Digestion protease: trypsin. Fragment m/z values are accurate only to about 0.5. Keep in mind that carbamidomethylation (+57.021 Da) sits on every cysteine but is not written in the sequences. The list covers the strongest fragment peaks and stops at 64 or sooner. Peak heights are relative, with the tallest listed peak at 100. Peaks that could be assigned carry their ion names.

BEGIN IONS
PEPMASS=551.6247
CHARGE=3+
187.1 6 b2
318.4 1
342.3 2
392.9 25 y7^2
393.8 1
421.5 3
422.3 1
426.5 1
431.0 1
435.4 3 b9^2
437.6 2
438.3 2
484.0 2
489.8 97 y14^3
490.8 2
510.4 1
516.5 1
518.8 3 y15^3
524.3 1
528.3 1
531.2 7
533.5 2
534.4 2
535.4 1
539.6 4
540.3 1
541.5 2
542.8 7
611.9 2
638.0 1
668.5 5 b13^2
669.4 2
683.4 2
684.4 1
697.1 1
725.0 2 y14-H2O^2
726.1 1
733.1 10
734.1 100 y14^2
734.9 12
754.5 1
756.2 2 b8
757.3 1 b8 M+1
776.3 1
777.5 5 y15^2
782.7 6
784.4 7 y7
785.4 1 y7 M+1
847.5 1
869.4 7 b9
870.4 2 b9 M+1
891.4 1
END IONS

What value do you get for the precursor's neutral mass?
1651.852 Da, from (m/z − 1.00728) × 3.

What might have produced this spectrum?
VSPDKDGGLPQQLGNK
Confidence: very strong
Other contenders: none in contention

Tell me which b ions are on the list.
b2, b8, b9 and b13.

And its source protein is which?
Calcium-transporting ATPase (CGI_10023684, K1QZU8), residues 506 to 521; the same sequence is also encoded elsewhere (other genes: 1).

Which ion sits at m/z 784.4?
That's y7 at m/z 784.4, in other words the last 7 residues (PQQLGNK), charge 1+.

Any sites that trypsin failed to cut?
The chain stayed uncut after K5, which makes 1.